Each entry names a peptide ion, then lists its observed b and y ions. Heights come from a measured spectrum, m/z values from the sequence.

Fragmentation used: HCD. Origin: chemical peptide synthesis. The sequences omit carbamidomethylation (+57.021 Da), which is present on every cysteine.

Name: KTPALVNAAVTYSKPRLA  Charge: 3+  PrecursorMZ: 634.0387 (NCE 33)
(230.150 0.421)[b2] (305.700 0.026)[b6++] (327.203 0.079)[b3] (336.214 0.079)[y6++] (362.721 0.105)[b7++]
(398.240 0.290)[b4] (417.745 0.184)[y7++] (433.758 0.053)[b9++] (456.293 0.922)[y4] (468.269 0.342)[y8++]
(511.324 0.079)[b5] (517.803 0.158)[y9++] (553.322 0.105)[y10++] (584.388 0.263)[y5] (588.840 0.105)[y11++]
(610.392 0.079)[b6] (645.862 0.316)[y12++] (671.420 0.711)[y6] (695.396 0.342)[y13++] (724.435 0.132)[b7]
(751.938 0.369)[y14++] (787.457 0.263)[y15++] (795.472 0.132)[b8] (834.483 0.526)[y7] (835.983 1.000)[y16++]
(849.489 0.026)[b16++] (866.509 0.237)[b9] (886.507 0.132)[y17++] (935.531 0.974)[y8] (965.578 0.053)[b10]
(1034.599 0.421)[y9] (1066.625 0.026)[b11] (1105.636 0.316)[y10] (1176.674 0.184)[y11] (1290.716 0.369)[y12]
(1389.785 0.158)[y13] (1502.869 0.026)[y14]

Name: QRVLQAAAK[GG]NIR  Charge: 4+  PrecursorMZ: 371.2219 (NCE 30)
(175.119 0.570)[y1] (249.163 0.080)[b4++] (285.167 0.270)[b2] (288.203 0.310)[y2] (313.193 0.150)[b5++]
(322.696 0.070)[y4++] (358.214 0.300)[y5++] (384.235 0.570)[b3] (393.733 0.150)[y6++] (402.246 1.000)[y3]
(429.251 0.100)[y7++] (497.319 0.920)[b4] (625.378 0.180)[b5] (644.384 0.440)[y4] (696.415 0.140)[b6]
(715.421 0.510)[y5] (786.458 0.210)[y6]

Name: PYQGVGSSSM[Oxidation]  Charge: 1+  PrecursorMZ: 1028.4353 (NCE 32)
(166.053 0.170)[y1] (253.085 0.410)[y2] (261.123 0.480)[b2] (340.117 0.200)[y3] (389.182 1.000)[b3]
(427.149 0.070)[y4] (446.203 0.980)[b4] (484.171 0.260)[y5] (545.272 0.450)[b5] (583.239 0.170)[y6]
(602.293 0.140)[b6] (640.261 0.350)[y7] (689.325 0.130)[b7] (768.319 0.150)[y8] (776.357 0.110)[b8]
(863.389 0.070)[b9]

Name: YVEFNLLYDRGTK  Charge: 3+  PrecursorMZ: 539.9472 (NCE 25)
(263.139 0.150)[b2] (392.182 0.020)[b3] (426.732 0.010)[y7++] (461.283 0.020)[y4] (576.310 0.010)[y5]
(613.830 0.150)[y10++] (678.351 1.000)[y11++] (727.886 0.210)[y12++] (739.373 0.060)[y6] (766.377 0.010)[b6]
(852.457 0.040)[y7]